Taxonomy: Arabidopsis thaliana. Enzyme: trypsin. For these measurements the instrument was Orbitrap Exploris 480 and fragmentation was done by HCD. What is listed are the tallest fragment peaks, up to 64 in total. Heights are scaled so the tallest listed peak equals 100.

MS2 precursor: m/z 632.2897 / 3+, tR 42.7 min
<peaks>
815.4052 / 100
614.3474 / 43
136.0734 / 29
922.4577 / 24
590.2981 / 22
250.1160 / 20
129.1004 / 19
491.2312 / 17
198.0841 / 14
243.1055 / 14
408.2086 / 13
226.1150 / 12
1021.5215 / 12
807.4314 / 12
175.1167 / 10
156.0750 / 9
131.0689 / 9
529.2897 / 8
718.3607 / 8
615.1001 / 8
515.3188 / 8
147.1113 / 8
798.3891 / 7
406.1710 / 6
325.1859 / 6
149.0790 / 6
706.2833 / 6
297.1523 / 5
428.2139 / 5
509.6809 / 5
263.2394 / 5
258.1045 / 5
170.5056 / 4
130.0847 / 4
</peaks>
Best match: NYQEGNM[Oxidation]NIPQVAMNR
Certainty: 90%
PTMs: oxidation on M7; Monoisotopic mass: 1893.8462 Da; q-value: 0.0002; Measured neutral mass: 1893.847 Da
Annotated peaks: {"y1+": 175.1167, "y4+": 491.2312, "y5+": 590.2981, "y6+": 718.3607, "y7+": 815.4052, "y7++": 408.2086, "b3+": 406.1710, "b6+": 706.2833, "y7-NH3+": 798.3891, "a2+": 250.1160, "internal PQ": 226.1150, "internal QE": 258.1045, "internal NIP": 325.1859, "imm Y": 136.0734}